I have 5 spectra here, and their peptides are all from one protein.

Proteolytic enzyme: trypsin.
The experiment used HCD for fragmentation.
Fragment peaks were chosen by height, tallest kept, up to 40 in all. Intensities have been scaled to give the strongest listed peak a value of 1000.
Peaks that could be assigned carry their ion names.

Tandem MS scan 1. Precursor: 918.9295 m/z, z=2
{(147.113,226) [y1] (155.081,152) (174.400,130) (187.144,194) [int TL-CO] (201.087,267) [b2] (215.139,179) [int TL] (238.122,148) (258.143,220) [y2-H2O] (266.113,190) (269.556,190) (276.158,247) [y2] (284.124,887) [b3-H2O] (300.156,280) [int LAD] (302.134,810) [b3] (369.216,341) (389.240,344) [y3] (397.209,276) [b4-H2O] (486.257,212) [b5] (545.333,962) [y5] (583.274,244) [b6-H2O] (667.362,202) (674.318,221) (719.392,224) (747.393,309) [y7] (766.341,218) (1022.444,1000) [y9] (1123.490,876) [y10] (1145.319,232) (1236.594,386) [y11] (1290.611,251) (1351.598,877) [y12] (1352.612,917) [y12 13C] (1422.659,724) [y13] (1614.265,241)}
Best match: EATLADLTC[+57.0215]DSDGVIEK
Est. probability: 99%
Other possibilities: none found

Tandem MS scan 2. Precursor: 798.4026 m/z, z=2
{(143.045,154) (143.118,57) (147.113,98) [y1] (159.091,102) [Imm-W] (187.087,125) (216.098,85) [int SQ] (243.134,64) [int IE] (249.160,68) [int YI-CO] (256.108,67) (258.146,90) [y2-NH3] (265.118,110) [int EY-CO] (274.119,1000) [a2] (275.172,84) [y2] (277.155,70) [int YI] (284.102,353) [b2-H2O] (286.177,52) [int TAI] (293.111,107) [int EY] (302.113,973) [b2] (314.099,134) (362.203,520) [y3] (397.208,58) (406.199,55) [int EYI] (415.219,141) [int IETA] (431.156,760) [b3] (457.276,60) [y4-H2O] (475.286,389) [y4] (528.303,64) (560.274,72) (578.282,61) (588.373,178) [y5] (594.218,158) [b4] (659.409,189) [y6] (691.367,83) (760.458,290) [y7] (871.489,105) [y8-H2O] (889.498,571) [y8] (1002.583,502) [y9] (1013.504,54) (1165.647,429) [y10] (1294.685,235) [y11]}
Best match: DWEYIETAILSQK
Est. probability: 99%
Other possibilities: none found

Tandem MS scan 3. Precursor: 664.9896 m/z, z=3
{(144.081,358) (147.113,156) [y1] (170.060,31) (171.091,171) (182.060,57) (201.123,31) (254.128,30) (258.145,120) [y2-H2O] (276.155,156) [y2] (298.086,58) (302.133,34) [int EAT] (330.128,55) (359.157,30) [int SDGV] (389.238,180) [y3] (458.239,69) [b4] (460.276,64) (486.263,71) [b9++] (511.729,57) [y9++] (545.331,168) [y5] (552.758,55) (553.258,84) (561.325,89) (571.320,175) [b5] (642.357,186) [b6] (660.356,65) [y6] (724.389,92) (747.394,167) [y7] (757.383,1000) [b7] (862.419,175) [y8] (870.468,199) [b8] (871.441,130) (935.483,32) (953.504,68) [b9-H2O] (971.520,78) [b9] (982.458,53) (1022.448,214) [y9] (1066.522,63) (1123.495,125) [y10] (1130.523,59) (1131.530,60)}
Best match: REATLADLTC[+57.0215]DSDGVIEK
Est. probability: 99%
Other possibilities: none found

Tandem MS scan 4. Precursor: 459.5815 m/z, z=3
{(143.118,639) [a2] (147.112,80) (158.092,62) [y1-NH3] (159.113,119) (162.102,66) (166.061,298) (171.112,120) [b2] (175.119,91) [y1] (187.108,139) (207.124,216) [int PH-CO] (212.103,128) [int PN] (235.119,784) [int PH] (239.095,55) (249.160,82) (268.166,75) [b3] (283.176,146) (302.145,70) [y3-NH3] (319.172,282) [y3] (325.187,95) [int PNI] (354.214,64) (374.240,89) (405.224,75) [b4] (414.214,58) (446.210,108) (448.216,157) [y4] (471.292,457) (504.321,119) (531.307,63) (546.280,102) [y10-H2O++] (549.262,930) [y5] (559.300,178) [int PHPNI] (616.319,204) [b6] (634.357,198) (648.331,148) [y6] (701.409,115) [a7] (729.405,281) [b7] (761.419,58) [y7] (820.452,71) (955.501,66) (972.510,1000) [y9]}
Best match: GIPHPNIVTESGR
Est. probability: 99%
Other possibilities: none found

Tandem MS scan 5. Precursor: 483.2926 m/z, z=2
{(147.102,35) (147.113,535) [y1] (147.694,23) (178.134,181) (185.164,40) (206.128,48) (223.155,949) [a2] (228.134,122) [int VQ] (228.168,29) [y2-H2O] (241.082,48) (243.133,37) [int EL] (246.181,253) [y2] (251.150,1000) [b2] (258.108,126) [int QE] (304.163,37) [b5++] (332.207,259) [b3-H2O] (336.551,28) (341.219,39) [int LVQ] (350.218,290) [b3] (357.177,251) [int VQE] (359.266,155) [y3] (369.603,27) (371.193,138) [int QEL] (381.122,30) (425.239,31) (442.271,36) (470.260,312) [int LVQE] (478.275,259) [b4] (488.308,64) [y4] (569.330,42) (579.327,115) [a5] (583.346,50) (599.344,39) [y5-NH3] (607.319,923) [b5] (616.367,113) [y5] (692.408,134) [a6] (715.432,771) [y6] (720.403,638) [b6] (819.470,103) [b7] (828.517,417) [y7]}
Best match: HLVQELVK
Est. probability: 99%
Other possibilities: none found

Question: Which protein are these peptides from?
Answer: Biosynthetic arginine decarboxylase (speA, A0A1Z3NCA5, Bdellovibrio bacteriovorus).

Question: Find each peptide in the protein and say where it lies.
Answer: HLVQELVK (106-113), DWEYIETAILSQK (151-163), GIPHPNIVTESGR (325-337), REATLADLTCDSDGVIEK (489-506), EATLADLTCDSDGVIEK (490-506).

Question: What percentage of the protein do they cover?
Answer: They cover 52 of 634 residues (8%).